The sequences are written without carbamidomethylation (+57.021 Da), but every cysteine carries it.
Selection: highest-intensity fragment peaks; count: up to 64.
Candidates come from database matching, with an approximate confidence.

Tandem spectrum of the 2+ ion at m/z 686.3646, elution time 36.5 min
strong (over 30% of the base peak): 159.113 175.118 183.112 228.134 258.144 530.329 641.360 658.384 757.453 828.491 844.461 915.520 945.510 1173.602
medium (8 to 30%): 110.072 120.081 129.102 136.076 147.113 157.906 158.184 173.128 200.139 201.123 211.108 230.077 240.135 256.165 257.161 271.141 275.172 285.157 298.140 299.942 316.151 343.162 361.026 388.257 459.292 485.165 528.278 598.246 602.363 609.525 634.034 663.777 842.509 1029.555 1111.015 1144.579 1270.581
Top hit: LNDNSAVQAAIQK (almost certain)
PTMs: none | Molecular formula: C57H98N18O21 | Calculated monoisotopic mass: 1370.7154 Da | Mass error: -0.5 ppm | Intensity explained: 51% | Backbone bonds with an ion: 11 of 12 | Source protein: Foldase protein PrsA (prsA, A0AAP7NCD6) | Location: 244-256
Peak assignments:
  129.102 y1-H2O
  147.113 y1
  200.139 a2
  211.108 b2-NH3
  228.134 b2
  230.077 internal ND
  256.165 internal AAI
  257.161 y2-H2O
  258.144 y2-NH3
  271.141 internal QAA
  275.172 y2
  343.162 b3
  388.257 y3
  459.292 y4
  530.329 y5
  598.246 b6-NH3
  641.360 y6-NH3
  658.384 y6
  757.453 y7
  828.491 y8
  915.520 y9
  1029.555 y10
  1144.579 y11

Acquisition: The sample was taken from Bacillus amyloliquefaciens. Experimental condition: strain: Ba168 (CGMCC 6462); material: culture supernatant proteins; medium: inorganic nitrogen medium (glucose, ammonium sulfate); time: 72 h; extract: ammonium sulfate precipitate, tryptic digest. Protease: trypsin. Instrument used: Q Exactive.